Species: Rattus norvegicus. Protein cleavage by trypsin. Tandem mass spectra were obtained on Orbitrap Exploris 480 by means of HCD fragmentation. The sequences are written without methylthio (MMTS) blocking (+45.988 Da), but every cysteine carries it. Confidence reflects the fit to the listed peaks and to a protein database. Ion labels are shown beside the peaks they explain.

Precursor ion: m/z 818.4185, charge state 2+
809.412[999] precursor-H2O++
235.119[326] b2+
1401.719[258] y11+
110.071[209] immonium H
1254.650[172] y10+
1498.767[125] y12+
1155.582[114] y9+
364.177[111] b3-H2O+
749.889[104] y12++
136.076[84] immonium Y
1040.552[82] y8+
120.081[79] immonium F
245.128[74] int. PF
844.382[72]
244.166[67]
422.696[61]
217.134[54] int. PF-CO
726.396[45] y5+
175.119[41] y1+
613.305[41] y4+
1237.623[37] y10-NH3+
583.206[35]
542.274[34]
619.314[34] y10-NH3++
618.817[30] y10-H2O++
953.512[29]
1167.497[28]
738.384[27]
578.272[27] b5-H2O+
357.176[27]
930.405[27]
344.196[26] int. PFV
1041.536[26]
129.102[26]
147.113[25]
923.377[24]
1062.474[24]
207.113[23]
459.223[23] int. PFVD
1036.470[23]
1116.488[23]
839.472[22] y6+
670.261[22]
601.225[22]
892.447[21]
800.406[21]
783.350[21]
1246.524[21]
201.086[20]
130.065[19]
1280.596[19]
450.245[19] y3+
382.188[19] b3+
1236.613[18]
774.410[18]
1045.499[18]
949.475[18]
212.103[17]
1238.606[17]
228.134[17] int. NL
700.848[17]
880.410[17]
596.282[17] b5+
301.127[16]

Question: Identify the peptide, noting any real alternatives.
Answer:
- HPFVDSNLLYQFR: high

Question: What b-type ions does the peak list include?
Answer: b2, b3 and b5.

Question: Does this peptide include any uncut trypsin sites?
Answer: There are none.